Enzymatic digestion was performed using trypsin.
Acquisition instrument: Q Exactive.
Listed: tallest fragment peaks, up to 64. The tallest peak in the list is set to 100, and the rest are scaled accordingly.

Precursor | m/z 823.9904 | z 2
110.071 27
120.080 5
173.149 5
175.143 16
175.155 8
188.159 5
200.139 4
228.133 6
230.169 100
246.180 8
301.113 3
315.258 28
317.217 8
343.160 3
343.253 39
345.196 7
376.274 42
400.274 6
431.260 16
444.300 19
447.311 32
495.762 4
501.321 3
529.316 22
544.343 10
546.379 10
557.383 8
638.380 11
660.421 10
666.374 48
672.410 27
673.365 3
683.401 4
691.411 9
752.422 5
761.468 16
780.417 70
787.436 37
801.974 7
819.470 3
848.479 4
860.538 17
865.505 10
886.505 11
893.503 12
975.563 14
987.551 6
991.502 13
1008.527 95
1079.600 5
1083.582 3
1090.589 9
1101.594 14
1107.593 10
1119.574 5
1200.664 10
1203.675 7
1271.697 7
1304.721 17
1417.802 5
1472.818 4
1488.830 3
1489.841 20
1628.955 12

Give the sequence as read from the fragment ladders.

Since the precursor at m/z 823.9904 has charge 2+, its neutral mass is 1645.966 Da.

y ladder, starting at 19.018 for water plus a proton, read from the C-terminus:
y1 376.274: +357.256 = K(+229.16)
y2 447.311: +71.037 = A
y3 546.379: +99.068 = V
y4 660.421: +114.042 = N
y5 761.468: +101.047 = T
y6 860.538: +99.070 = V
y7 975.563: +115.025 = D
y8 1090.589: +115.026 = D
y9 1203.675: +113.086 = L/I
y10 1304.721: +101.046 = T
Taking the last y ion from MH+ leaves 342.25 = L/I with the terminal +229.16

The b series goes from the N-terminus, and its starting value is a proton (1.007):
b1 343.253: +342.246 = L/I with the terminal +229.16
b2 444.300: +101.047 = T
b3 557.383: +113.083 = L/I
b4 672.410: +115.027 = D
b5 787.436: +115.026 = D
b6 886.505: +99.069 = V
b7 987.551: +101.046 = T
b8 1101.594: +114.043 = N
b9 1200.664: +99.070 = V
b10 1271.697: +71.033 = A
Delta mass, final b ion to full peptide (MH+ minus water): 357.27 = K(+229.16)

Match: [TMT6plex]-ITLDDVTNVAK[TMT6plex], calculated mass 1645.966 Da. Caveat: nothing in these steps tells L from I.

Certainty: confident
Peak annotations: 230.169 tag ion; 315.258 a1; 343.253 b1; 376.274 y1; 444.300 b2; 447.311 y2; 546.379 y3; 557.383 b3; 660.421 y4; 672.410 b4; 761.468 y5; 787.436 b5; 860.538 y6; 886.505 b6; 975.563 y7; 987.551 b7; 1083.582 b8-H2O; 1090.589 y8; 1101.594 b8; 1200.664 b9; 1203.675 y9; 1271.697 b10; 1304.721 y10